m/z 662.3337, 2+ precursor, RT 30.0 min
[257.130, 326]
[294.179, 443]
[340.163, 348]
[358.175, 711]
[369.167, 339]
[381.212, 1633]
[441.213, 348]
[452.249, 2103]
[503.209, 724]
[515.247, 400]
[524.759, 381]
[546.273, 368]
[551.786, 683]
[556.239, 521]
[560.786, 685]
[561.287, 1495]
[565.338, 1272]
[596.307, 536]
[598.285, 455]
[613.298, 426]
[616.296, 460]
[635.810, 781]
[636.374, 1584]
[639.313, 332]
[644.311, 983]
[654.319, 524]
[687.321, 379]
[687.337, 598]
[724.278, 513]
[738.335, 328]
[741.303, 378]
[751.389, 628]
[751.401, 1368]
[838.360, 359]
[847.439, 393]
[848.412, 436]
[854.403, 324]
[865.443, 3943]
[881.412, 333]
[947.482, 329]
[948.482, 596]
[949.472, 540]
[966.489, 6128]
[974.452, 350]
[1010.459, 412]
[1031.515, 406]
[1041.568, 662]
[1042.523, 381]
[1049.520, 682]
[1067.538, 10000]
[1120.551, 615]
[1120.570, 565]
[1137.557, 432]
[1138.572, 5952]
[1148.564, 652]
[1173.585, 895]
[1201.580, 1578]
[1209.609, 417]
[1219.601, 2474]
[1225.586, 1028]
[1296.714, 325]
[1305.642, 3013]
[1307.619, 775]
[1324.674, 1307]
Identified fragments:
294.18: y2
381.21: y3
452.25: y4
565.34: y5
636.37: y6
751.40: y7
865.44: y8
966.49: y9
1067.54: y10
1138.57: y11
1209.61: y12
358.18: b4
847.44: y8-H2O
848.41: y8-NH3
948.48: y9-H2O
949.47: y9-NH3
1049.52: y10-H2O
1120.57: y11-H2O
560.79: y11-H2O++
561.29: y11-NH3++
596.31: y12-H2O++
340.16: b4-H2O
441.21: b5-H2O
556.24: b6-NH3
741.30: b8-H2O
854.40: b9-H2O
Matches: {"NAATTNDAIASFK": 0.99}
Mods: none
Theoretical neutral mass: 1322.6466 Da
Matched intensity: 63%
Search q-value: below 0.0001
Observed mass: 1322.653 Da
Residues whose order the peaks leave open: F12-K13

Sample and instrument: The sample was taken from Chryseobacterium nematophagum. The proteins underwent trypsin digestion. The peptides were measured on timsTOF HT.